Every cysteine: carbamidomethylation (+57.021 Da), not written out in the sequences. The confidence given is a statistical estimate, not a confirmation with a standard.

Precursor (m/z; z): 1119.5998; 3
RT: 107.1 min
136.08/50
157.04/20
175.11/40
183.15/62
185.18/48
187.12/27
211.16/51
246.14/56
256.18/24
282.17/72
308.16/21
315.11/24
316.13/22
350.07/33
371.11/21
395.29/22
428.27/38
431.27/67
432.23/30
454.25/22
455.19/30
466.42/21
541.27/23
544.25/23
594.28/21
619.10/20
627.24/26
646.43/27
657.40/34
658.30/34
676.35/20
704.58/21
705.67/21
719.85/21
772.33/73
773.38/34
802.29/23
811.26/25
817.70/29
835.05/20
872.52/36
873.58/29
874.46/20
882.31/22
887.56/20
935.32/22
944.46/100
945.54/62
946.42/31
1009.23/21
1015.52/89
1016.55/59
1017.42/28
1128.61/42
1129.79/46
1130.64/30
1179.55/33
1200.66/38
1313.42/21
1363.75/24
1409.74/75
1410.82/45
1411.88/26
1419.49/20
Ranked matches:
  ALAENGIEHPFAIQELTLPLALAGDDLIGQAR (prob. 0.99)
Formula: C150H242N40O47
Theoretical neutral mass: 3355.7776 Da
Error: -0.0 ppm
Share of listed intensity explained: 44%
Bonds covered: 16 of 31
Peak assignments:
- a2 or y1-H2O, 157.04
- y1, 175.11
- b2, 185.18
- y2, 246.14
- b3, 256.18
- y4, 431.27
- y5, 544.25
- y6, 657.40
- y7, 772.33
- y7 13C, 773.38
- y8, 887.56
- b9, 935.32
- y9, 944.46
- y9 13C, 945.54
- y10, 1015.52
- y10 13C, 1016.55
- y11, 1128.61
- b11, 1179.55
- b13, 1363.75
- y14, 1409.74
- y14 13C, 1410.82

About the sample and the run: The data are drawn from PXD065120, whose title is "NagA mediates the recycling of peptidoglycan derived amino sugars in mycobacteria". In terms of species, the sample is from Mycolicibacterium smegmatis. Experimental condition: material: whole cells; medium: Middlebrook 7H9; time: mid-exponential phase (OD600 0.8); genotype: nagA deletion mutant. Digestion was done with trypsin. Instrument used: Orbitrap Fusion. Fragment masses are of low resolution, good to about 0.5 m/z.